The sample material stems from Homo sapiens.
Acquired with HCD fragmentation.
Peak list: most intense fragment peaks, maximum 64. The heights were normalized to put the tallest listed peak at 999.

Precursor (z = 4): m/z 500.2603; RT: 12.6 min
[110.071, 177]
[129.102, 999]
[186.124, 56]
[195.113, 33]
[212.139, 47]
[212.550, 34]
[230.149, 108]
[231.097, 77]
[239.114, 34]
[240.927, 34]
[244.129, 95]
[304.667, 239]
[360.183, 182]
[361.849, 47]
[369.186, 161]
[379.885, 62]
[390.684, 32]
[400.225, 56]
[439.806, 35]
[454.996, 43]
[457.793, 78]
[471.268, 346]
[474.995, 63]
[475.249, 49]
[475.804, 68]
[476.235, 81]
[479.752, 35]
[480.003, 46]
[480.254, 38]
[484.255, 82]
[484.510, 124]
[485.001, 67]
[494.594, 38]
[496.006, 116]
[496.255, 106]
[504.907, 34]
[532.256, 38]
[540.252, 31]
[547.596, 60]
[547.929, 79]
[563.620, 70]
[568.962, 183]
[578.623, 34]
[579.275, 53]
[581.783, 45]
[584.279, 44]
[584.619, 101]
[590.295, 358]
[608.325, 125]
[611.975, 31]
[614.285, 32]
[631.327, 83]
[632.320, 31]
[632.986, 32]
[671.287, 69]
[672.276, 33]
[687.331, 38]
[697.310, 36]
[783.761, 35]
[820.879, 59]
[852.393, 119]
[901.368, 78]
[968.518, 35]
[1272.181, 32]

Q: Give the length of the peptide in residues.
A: 17 residues in total.

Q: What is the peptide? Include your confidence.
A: TKKGKQTM(+15.99)QVDEHARPQ (confidence 0.99)

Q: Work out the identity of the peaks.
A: 110.071 = imm(H), 186.124 = internal-KG, 212.139 = b2-H2O, 230.149 = b2, 244.129 = y2, 304.667 = y5²⁺, 360.183 = y6-H2O²⁺, 369.186 = y6²⁺, 400.225 = y3, 471.268 = y4, 474.995 = y16⁴⁺, 475.249 = y16⁴⁺+i, 476.235 = y8²⁺, 496.006 = precursor-NH3⁴⁺, 496.255 = precursor-NH3⁴⁺+i, 547.596 = y14³⁺, 547.929 = y14³⁺+i, 590.295 = y15³⁺, 608.325 = y5, 631.327 = b11²⁺, 632.986 = y16³⁺, 687.331 = b12-NH3²⁺, 852.393 = y7